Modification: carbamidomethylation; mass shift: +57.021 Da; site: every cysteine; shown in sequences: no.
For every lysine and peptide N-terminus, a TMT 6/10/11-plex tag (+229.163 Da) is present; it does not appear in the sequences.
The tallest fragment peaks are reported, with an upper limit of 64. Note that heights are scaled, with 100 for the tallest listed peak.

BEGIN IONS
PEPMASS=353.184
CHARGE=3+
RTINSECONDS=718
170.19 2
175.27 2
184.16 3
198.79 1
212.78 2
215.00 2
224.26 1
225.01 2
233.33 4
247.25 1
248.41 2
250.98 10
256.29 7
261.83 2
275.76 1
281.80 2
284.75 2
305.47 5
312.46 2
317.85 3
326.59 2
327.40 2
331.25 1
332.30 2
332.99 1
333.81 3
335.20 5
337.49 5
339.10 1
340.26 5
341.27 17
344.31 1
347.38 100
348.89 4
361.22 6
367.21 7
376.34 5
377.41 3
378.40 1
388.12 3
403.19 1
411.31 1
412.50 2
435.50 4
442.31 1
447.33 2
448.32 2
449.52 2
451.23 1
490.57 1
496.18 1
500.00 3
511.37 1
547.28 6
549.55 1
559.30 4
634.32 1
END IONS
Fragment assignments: 284.75 b(4)++ | 317.85 y(5)++ | 347.38 parent-H2O+++ | 361.22 y(2) | 367.21 b(1) | 547.28 y(4)
Assignment: HGSGEWR
Confidence: very likely, 95%
Modified residues: only the fixed ones
Calculated mass: 1056.5304 Da
Intensity explained: 47%
Bond coverage: 5 of 6
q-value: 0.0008
Species: Mus musculus
Measured neutral mass: 1056.530 Da
Stretches of unproven order: W6-R7

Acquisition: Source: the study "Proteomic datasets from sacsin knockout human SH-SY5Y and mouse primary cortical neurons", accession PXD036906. The specimen is from Mus musculus. The proteins were cleaved with trypsin. Spectra were acquired by CID fragmentation. Low-resolution MS/MS; allow 0.5 m/z on fragment masses.